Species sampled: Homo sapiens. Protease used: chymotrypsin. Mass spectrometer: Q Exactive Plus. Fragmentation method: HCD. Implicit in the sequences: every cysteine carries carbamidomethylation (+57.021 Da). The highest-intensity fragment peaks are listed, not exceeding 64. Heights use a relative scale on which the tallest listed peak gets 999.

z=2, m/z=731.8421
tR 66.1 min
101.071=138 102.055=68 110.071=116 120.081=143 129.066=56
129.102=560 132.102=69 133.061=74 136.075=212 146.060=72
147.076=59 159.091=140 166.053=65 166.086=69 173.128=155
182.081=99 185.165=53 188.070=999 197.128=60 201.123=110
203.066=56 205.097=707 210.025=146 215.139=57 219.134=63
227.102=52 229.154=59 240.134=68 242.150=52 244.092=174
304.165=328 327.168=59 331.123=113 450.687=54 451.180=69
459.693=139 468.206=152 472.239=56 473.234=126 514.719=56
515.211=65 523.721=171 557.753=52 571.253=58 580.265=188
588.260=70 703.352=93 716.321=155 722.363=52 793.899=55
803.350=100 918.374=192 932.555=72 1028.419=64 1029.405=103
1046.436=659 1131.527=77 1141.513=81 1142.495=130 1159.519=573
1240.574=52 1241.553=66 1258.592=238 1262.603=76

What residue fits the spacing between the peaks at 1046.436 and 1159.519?
Difference 113.083, in line with leucine or isoleucine (L/I) (residue mass 113.084).

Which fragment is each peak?
- 205.097: y1
- 304.165: y2
- 473.234: b4
- 588.260: b5
- 716.321: b6
- 803.350: b7
- 918.374: b8
- 459.693: b8²⁺
- 1046.436: b9
- 523.721: b9²⁺
- 1159.519: b10
- 580.265: b10²⁺
- 1258.592: b11
- 327.168: b3-NH3
- 450.687: b8-H2O²⁺
- 451.180: b8-NH3²⁺
- 1028.419: b9-H2O
- 1029.405: b9-NH3
- 514.719: b9-H2O²⁺
- 515.211: b9-NH3²⁺
- 1141.513: b10-H2O
- 1142.495: b10-NH3
- 571.253: b10-H2O²⁺
- 1240.574: b11-H2O
- 1241.553: b11-NH3
- 1131.527: a10
- 203.066: SD internal
- 242.150: QL internal
- 244.092: NE internal
- 331.123: DQS internal
- 101.071: imm(Q)
- 102.055: imm(E)
- 159.091: imm(W)

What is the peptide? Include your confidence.
KTNEDQSDQLVW [0.99]

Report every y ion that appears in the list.
y1 and y2.

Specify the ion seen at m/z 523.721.
m/z 523.721 = b9²⁺; the first 9 residues (KTNEDQSDQ), charge 2+.

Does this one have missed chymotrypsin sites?
1 (after L10).

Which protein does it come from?
Copine-6 (CPNE6, O95741), residues 180 to 191.